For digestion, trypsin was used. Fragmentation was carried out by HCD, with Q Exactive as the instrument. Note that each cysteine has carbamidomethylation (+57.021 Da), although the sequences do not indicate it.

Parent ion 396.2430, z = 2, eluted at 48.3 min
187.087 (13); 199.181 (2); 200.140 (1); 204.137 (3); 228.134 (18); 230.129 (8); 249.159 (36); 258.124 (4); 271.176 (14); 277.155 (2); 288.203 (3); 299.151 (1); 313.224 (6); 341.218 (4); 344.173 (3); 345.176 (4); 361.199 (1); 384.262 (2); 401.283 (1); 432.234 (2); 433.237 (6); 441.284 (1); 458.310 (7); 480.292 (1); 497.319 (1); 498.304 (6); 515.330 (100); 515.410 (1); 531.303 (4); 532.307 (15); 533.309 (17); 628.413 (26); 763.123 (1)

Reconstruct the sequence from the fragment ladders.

The precursor at m/z 396.2430, charge 2+, has a neutral mass of 790.471 Da.

In the y series, reading runs from the C-terminus and begins at water plus a proton (19.018):
y2 288.203: +269.185 = a gap, perhaps L/I + R
y3 401.283: +113.080 = L/I
y4 458.310: +57.027 = G
y5 515.330: +57.020 = G
y6 628.413: +113.083 = L/I
Difference between MH+ and the last y ion: 163.07 = Y

Putting the steps together: YLGGL[gap 269.185]. This is not a full sequence. L = Leu or Ile.

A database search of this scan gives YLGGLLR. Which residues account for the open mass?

- LR: calculated 269.185, observed 269.185
Its calculated mass is 790.470 Da, and the precursor gives 790.471.

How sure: 99%
Peak identities:
| m/z | ion |
|---|---|
| 288.203 | y2 |
| 401.283 | y3 |
| 458.310 | y4 |
| 515.330 | y5 |
| 628.413 | y6 |
| 277.155 | b2 |
| 271.176 | y2-NH3 |
| 384.262 | y3-NH3 |
| 441.284 | y4-NH3 |
| 498.304 | y5-NH3 |
| 249.159 | a2 |
| 228.134 | int LGG |
| 341.218 | int LGGL |